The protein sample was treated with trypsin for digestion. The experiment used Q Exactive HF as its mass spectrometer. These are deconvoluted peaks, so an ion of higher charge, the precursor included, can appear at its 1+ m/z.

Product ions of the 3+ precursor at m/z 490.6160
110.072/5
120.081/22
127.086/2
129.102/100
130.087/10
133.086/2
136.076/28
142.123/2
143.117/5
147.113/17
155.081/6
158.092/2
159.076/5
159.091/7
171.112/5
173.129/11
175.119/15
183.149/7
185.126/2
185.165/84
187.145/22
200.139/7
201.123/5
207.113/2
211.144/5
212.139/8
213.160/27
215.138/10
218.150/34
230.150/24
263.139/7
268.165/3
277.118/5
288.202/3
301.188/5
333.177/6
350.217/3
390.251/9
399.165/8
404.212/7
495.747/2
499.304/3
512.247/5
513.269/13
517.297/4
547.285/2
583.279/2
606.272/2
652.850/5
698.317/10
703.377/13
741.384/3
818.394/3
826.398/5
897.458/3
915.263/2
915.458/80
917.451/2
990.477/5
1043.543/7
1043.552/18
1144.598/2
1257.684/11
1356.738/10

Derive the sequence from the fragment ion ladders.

In neutral form, the 3+ precursor at m/z 490.6160 has a mass of 1468.826 Da.

Take water plus a proton (19.018) as the start and read the y series from the C-terminus:
y1 147.113: +128.095 = K
y2 218.150: +71.037 = A
y3 333.177: +115.027 = D
y4 404.212: +71.035 = A
y5 517.297: +113.085 = L/I
y6 703.377: +186.080 = W
y8 915.458: +212.081 = a gap that could be D + P
y9 1043.552: +128.094 = K
y10 1144.598: +101.046 = T
y11 1257.684: +113.086 = L/I
Taking the last y ion from MH+ leaves 212.15 = a gap that could be L/I + V

Combined: [gap 212.15]LTK[gap 212.081]WLADAK. These steps give only the mass of each gap. L stands for leucine or isoleucine, which have the same mass.

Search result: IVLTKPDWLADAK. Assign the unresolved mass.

IV accounts for the 212.15 gap (calc. 212.152).
PD accounts for the 212.081 gap (calc. 212.080).
Total: 1468.829 Da calculated, 1468.826 Da from the precursor.

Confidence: confident, 99%
Fragment annotation:
129.102 y1-18
130.087 y1-17
147.113 y1
159.091 imm. W
185.165 a2
187.145 internal LT-28
200.139 y2-18
201.123 y2-17
212.139 internal TK-18
213.160 b2
215.138 internal LT
218.150 y2
230.150 internal TK
333.177 y3
399.165 internal PDW
404.212 y4
512.247 internal PDWL
513.269 y9-18^2
517.297 y5
698.317 internal PDWLAD
703.377 y6
915.458 y8
1043.552 y9
1144.598 y10
1257.684 y11